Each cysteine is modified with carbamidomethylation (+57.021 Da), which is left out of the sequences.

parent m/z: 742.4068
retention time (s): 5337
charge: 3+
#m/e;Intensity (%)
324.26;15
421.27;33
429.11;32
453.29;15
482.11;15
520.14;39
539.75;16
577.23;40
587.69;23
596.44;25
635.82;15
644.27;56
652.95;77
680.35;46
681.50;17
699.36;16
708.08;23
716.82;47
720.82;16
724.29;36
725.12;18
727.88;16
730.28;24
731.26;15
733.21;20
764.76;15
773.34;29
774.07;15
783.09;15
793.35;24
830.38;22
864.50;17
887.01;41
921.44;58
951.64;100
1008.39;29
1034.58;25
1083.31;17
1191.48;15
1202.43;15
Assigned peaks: y3+ = 324.26 | y4+ = 453.29 | y6+ = 680.35 | y7+ = 793.35 | y8+ = 864.50 | y9+ = 921.44 | y10+ = 1034.58 | b10++ = 539.75 | b11+ = 1191.48 | b11++ = 596.44 | b12++ = 652.95 | b14++ = 716.82 | b15++ = 773.34 | b16++ = 830.38 | b17++ = 887.01 | b18++ = 951.64 | b19++ = 1008.39 | b14-H2O++ = 708.08
Match: GHLDNISNNLLIGAINIENGK[Label:13C(6)] (99%)
Mods: a heavy SILAC label on K21; Theoretical neutral mass: 2224.1907 Da; Error: +3.5 ppm; Source protein: Aconitate hydratase, mitochondrial (Aco2, Q99KI0); Measured neutral mass: 2224.199 Da; Residues the ladder does not order: G1-L10, G20-K21

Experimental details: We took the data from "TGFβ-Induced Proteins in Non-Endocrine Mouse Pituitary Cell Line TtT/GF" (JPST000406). Material from Mus musculus was analysed. Sample conditions: strain: TtT/GF; material: cultured cells; silac mix: vehicle (light) and TGFβ (heavy); fraction: fraction 8. Protease: trypsin. The instrument in this experiment was LTQ Orbitrap. Fragment masses are of low resolution, good to about 0.5 m/z.